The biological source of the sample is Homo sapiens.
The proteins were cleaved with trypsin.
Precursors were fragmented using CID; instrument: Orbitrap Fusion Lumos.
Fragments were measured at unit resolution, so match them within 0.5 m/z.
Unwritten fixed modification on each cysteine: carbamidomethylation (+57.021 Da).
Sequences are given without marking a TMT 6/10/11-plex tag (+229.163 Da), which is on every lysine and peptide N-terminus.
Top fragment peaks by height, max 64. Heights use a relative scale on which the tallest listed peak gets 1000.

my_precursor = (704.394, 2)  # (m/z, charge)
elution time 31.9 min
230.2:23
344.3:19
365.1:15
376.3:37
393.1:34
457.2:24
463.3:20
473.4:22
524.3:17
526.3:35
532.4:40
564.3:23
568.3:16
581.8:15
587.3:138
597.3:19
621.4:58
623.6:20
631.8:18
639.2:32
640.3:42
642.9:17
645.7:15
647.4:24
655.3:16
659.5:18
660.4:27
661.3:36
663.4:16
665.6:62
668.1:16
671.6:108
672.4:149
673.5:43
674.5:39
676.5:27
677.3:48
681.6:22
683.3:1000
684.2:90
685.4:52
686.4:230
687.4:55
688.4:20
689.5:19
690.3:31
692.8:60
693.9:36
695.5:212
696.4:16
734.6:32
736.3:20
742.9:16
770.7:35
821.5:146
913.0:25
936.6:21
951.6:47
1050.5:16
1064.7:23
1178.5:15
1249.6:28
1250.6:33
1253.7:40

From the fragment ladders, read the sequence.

The precursor's neutral mass is 1406.773 Da, given m/z 704.394 and charge 2+.

In the y series, reading runs from the C-terminus and begins at water plus a proton (19.018):
y1 376.3: +357.3 = K(+229.16)
y2 463.3: +87.0 = S
y3 564.3: +101.0 = T
y4 621.4: +57.1 = G
y5 734.6: +113.2 = L/I
y6 821.5: +86.9 = S
y7 936.6: +115.1 = D
y8 1064.7: +128.1 = Q
The whole peptide (MH+) lies 343.1 above the last y ion, matching N with the terminal +229.16

Reading from the N-terminal end, the b series starts at a proton (1.007):
b1 344.3: +343.3 = N with the terminal +229.16
b3 587.3: +243.0 = a gap, perhaps D + Q, or E + N, or G + W, or R + S

The assignment is NQDSLGTSK, and calculation gives its mass as 1406.777 Da. Telling L from I takes more than these masses.

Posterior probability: 99%
Assignments: 344.3 [b1], 376.3 [y1], 463.3 [y2], 564.3 [y3], 587.3 [b3], 621.4 [y4], 695.5 [p-H2O++], 734.6 [y5], 821.5 [y6], 936.6 [y7], 1064.7 [y8]